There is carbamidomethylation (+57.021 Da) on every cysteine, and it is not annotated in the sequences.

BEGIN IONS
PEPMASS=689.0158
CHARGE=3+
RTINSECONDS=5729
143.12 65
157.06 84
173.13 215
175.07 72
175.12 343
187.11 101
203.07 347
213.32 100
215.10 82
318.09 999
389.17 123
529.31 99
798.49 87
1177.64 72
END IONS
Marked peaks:
* 175.12 = y_1 +R
* 529.31 = y_5
* 203.07 = b_2 +SD
* 318.09 = b_3 +D
* 175.07 = a_2
* 187.11 = int. DV-28
* 215.10 = int. DV
Best candidate: SDDVLAGFAEFDLRPGSIR 90%
Modified residues: none | Chemical formula: C91H141N25O30 | Matched intensity: 73% | Neutral mass: 2064.026 Da | Residues the ladder does not order: S1-D2, V4-R14, P15-I18

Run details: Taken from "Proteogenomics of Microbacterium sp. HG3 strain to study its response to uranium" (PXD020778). Species: Microbacterium sp. Recorded for this sample: strain: HG3. Digestion of the proteins employed trypsin. Tandem mass spectra were obtained on Q Exactive HF.